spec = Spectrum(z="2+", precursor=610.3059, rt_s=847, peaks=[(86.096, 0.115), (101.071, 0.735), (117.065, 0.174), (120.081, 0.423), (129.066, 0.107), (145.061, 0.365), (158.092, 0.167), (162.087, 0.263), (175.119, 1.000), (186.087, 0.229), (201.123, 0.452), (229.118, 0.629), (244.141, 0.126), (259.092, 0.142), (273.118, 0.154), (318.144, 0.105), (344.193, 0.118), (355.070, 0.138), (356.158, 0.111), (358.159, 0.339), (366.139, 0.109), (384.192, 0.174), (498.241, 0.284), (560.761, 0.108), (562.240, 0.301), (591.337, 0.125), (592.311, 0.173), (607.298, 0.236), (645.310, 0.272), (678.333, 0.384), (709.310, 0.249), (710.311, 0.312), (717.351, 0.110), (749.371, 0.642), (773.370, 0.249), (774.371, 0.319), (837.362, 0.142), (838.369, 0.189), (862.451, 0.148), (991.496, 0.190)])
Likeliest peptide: VEEIAASK[+57.0215]C[+57.0215]R
Chance of being right: 0.75
Alternatives: other, 0.25
Measured neutral mass: 1218.597 Da
Annotation: y1 +R 175.119, y4 +SK[+57.0215]C[+57.0215] 607.298, y5 +A 678.333, y6 +A 749.371, y7 +I 862.451, y8 +E 991.496, b2 +VE 229.118, b3 +E 358.159, y1-17 158.092, a2 201.123, EE internal 259.092, ASK[+57.0215] internal 344.193, imm L/I 86.096

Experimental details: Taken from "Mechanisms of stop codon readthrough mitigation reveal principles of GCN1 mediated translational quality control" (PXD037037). Organisms in this study: Caenorhabditis elegans and Homo sapiens. Digestion: trypsin. Spectra were acquired by HCD fragmentation; the instrument was Q Exactive HF.